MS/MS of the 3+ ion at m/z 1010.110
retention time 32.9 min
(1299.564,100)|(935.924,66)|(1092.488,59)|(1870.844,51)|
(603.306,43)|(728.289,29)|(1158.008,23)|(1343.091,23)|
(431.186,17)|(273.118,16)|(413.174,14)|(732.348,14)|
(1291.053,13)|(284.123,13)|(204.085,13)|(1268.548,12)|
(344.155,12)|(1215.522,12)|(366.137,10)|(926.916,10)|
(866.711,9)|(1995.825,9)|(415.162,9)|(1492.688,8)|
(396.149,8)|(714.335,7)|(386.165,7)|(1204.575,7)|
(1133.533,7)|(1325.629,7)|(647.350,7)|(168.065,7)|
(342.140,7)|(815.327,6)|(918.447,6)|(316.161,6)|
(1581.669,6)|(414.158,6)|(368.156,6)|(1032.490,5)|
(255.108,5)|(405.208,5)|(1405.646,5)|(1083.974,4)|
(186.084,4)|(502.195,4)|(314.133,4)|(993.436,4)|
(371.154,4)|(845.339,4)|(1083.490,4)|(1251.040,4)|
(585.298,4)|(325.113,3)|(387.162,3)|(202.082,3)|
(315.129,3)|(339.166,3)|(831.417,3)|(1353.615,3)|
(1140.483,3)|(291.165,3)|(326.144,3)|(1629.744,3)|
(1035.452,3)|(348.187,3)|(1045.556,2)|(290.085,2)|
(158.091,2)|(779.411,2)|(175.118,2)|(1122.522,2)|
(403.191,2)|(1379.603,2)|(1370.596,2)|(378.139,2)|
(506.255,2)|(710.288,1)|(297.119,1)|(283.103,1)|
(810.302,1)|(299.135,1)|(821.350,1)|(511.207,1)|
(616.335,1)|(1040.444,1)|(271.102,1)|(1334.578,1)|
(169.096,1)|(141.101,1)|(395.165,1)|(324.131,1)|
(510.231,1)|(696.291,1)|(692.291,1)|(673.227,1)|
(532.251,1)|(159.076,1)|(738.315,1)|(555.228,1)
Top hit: ASNASPADMPTDPGSHSSNATNSVEPTGGSGK, 0.99
Modifications: none
Calculated mass: 3027.3112 Da
Share of listed intensity explained: 75%
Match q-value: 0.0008
Neutral mass: 3027.308 Da
Specificity: one end was not made by the enzyme
Residues whose order the peaks leave open: A1-S2, P10-T11, P13-S15, S18-N19, S30-K32
Fragment assignments:
291.165 y(3)
348.187 y(4)
405.208 y(5)
506.255 y(6)
603.306 y(7)
732.348 y(8)
831.417 y(9)
918.447 y(10)
1032.490 y(11)
1133.533 y(12)
1204.575 y(13)
1405.646 y(15)
1492.688 y(16)
1629.744 y(17)
1870.844 y(20)
935.924 y(20)^2
993.436 y(21)^2
1092.488 y(23)^2
1158.008 y(24)^2
1215.522 y(25)^2
1251.040 y(26)^2
1299.564 y(27)^2
1343.091 y(28)^2
159.076 b(2)
273.118 b(3)
344.155 b(4)
431.186 b(5)
845.339 b(9)
585.298 y(7)-H2O
714.335 y(8)-H2O
926.916 y(20)-H2O^2
1035.452 y(22)-NH3^2
1083.490 y(23)-H2O^2
1083.974 y(23)-NH3^2
1291.053 y(27)-NH3^2
1334.578 y(28)-NH3^2
255.108 b(3)-H2O
326.144 b(4)-H2O
413.174 b(5)-H2O
414.158 b(5)-NH3
510.231 b(6)-H2O
511.207 b(6)-NH3
696.291 b(8)-H2O
316.161 a(4)
403.191 a(5)
141.101 internal-PA-CO
169.096 internal-PA
202.082 internal-SN
284.123 internal-PAD
314.133 internal-PTD
371.154 internal-SPAD
415.162 internal-PADM

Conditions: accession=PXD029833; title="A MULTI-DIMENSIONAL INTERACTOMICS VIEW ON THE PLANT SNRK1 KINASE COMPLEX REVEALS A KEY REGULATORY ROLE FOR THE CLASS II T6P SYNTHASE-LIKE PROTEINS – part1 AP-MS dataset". Origin (species): Arabidopsis thaliana. The peptides come from proteins digested with trypsin.